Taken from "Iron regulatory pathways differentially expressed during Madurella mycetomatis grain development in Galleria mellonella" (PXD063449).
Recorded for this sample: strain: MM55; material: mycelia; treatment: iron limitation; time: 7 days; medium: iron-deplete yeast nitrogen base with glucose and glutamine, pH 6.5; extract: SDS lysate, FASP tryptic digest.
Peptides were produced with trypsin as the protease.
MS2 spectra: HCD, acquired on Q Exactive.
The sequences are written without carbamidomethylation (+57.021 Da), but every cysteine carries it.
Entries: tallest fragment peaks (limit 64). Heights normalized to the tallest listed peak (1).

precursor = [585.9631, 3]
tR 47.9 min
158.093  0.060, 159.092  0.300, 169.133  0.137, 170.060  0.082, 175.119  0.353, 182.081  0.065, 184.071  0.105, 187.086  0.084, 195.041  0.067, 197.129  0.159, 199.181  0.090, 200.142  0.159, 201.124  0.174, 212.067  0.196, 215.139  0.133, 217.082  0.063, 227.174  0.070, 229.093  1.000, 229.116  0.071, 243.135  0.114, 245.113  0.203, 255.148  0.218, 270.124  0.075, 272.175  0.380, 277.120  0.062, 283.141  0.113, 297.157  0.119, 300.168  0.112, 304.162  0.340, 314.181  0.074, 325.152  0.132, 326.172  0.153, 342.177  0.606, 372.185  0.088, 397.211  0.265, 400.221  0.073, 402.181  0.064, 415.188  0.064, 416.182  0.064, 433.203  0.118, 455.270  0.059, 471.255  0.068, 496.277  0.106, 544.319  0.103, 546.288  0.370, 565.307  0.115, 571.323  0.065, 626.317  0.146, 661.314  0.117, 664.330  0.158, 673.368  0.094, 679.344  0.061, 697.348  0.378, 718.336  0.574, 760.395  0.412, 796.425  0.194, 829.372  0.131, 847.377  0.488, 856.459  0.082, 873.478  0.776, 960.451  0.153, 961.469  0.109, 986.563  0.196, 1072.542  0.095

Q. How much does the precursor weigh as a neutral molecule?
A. (m/z − 1.00728) × 3 = 1754.867 Da.

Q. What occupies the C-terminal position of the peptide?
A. Arginine, written R.

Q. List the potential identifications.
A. DGKPVEAVIEGDLEER, 99%

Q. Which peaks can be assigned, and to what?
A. 158.093 y1-NH3, 175.119 y1, 283.141 b3-H2O, 304.162 y2, 326.172 int PVE, 397.211 int PVEA, 415.188 y3-H2O, 416.182 y3-NH3, 433.203 y3, 496.277 int PVEAV, 546.288 y4, 626.317 b6, 661.314 y5, 679.344 b7-H2O, 697.348 b7, 718.336 y6, 796.425 b8, 829.372 y7-H2O, 847.377 y7, 960.451 y8

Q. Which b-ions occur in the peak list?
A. b6, b7 and b8.